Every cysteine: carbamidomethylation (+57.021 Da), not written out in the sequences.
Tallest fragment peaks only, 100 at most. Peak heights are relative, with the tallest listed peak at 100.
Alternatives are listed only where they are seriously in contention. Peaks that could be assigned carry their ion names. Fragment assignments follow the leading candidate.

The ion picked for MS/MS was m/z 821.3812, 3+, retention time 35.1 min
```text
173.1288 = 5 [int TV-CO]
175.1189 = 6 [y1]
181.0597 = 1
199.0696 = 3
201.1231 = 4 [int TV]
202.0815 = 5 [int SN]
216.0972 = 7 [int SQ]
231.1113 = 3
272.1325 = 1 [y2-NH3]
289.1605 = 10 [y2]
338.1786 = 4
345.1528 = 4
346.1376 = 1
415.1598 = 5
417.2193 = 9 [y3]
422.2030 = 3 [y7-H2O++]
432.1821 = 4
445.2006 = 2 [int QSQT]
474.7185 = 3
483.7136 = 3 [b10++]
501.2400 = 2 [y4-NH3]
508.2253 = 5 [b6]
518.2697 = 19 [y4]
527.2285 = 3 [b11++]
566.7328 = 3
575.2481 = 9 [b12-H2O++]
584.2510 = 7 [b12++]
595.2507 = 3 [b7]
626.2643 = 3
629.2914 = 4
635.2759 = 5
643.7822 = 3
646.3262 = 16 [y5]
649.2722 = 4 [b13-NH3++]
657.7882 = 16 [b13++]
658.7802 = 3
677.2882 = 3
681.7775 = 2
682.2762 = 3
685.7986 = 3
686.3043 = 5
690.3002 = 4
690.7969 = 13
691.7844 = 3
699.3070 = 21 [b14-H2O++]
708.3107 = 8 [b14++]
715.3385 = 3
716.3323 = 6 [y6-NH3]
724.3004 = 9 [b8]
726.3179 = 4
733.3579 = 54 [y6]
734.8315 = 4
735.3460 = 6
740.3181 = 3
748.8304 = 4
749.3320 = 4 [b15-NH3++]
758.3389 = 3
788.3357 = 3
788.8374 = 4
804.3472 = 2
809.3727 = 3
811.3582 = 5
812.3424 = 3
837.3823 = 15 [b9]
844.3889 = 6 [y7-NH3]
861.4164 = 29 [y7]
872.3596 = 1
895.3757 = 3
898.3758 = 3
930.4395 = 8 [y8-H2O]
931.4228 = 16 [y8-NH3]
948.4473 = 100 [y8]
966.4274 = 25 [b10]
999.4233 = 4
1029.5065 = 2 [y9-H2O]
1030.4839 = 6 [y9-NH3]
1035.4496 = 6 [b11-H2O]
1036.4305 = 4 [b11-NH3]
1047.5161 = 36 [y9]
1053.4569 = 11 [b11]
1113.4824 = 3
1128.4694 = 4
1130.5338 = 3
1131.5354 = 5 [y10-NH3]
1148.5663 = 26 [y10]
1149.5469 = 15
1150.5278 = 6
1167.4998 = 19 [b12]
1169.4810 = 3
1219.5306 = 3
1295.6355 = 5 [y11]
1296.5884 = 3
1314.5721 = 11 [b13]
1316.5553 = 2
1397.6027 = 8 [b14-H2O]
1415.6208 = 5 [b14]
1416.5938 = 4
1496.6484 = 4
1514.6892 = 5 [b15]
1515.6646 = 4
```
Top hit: AGGQGHSELESNFTVSQSQTQNR (prob. 0.99)
Modified residues: none
Monoisotopic mass: 2461.1218 Da
Precursor error: -0.0 ppm
Matched intensity: 75%
Protein match: ATP-binding cassette sub-family F member 1 (A0A7M7PZ73)
Location: 45-67
Species: Nasonia vitripennis
Observed mass: 2461.122 Da

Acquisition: Sample: Nasonia vitripennis. Cleaved with trypsin. Acquisition was done on Q Exactive HF.